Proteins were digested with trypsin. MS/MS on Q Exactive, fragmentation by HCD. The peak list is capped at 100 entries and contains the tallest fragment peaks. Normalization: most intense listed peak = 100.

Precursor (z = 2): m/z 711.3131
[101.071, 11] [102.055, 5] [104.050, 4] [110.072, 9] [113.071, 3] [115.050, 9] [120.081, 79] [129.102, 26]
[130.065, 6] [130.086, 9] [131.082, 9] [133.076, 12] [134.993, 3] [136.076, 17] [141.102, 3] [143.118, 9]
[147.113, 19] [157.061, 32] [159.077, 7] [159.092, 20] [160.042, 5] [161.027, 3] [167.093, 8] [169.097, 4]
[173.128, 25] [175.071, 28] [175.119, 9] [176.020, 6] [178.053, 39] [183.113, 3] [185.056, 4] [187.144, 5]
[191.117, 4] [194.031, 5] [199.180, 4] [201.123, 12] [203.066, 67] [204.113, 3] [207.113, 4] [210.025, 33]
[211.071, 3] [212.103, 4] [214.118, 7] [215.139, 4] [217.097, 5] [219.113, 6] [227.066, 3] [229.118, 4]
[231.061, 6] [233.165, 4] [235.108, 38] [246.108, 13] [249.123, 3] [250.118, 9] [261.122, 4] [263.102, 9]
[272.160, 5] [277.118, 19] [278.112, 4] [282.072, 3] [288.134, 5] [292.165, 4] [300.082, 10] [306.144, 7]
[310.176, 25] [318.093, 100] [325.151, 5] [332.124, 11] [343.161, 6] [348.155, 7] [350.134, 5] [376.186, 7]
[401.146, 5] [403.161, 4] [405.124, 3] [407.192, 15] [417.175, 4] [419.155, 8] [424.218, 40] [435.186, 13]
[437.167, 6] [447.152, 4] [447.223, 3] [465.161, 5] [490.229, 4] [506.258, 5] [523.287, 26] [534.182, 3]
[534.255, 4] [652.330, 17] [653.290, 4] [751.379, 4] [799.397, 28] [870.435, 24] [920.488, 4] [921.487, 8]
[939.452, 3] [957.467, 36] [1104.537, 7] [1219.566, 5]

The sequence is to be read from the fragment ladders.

Neutral mass 1420.612 Da (precursor m/z 711.3131, 2+).

The y-ion series, read from the C-terminus, with a start of 19.018 (water plus a proton):
y1 147.113: +128.095 = K
y2 310.176: +163.063 = Y
y3 424.218: +114.042 = N
y4 523.287: +99.069 = V
y5 652.330: +129.043 = E
y6 799.397: +147.067 = F
y7 870.435: +71.038 = A
y8 957.467: +87.032 = S
y9 1104.537: +147.070 = F
y10 1219.566: +115.029 = D
Step from the final y ion to the whole peptide (MH+): 202.05 = a gap that fits D + S (order open)

b-ion ladder, read starting at the N-terminus, from a single proton (1.007):
b2 203.066: +202.059 = a gap that fits A + M, or D + S (order open)
b3 318.093: +115.027 = D
b4 465.161: +147.068 = F

Partial sequence: <202.059>DFSAFEVNYK.

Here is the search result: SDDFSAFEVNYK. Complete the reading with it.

- SD: calculated 202.059, observed 202.059
The whole peptide comes to 1420.615 Da, against 1420.612 measured.

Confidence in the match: high, 99%
Peak annotations: {"102.055": "imm. E", "120.081": "imm. F", "129.102": "y1-H2O", "130.086": "y1-NH3", "131.082": "internal SA-CO", "136.076": "imm. Y", "147.113": "y1", "159.077": "internal SA", "175.071": "a2", "185.056": "b2-H2O", "191.117": "internal AF-CO", "201.123": "internal EV-CO", "203.066": "b2", "207.113": "internal FS-CO", "214.118": "internal VN", "217.097": "internal FS-H2O", "219.113": "internal AF", "229.118": "internal EV", "231.061": "internal DD", "235.108": "internal FS", "249.123": "internal FE-CO", "250.118": "internal NY-CO", "263.102": "internal DF", "277.118": "internal FE", "278.112": "internal NY", "288.134": "internal FSA-H2O", "292.165": "y2-H2O", "300.082": "b3-H2O", "306.144": "internal FSA", "310.176": "y2", "318.093": "b3", "325.151": "internal EVN-H2O", "332.124": "internal DFS-H2O", "343.161": "internal EVN", "348.155": "internal AFE", "350.134": "internal DFS", "376.186": "internal FEV", "407.192": "y3-NH3", "424.218": "y3", "435.186": "internal SAFE", "437.167": "a4", "447.152": "b4-H2O", "447.223": "internal AFEV", "465.161": "b4", "490.229": "internal FEVN", "506.258": "y4-NH3", "523.287": "y4", "534.182": "b5-H2O", "652.330": "y5", "799.397": "y6", "870.435": "y7", "939.452": "y8-H2O", "957.467": "y8", "1104.537": "y9", "1219.566": "y10"}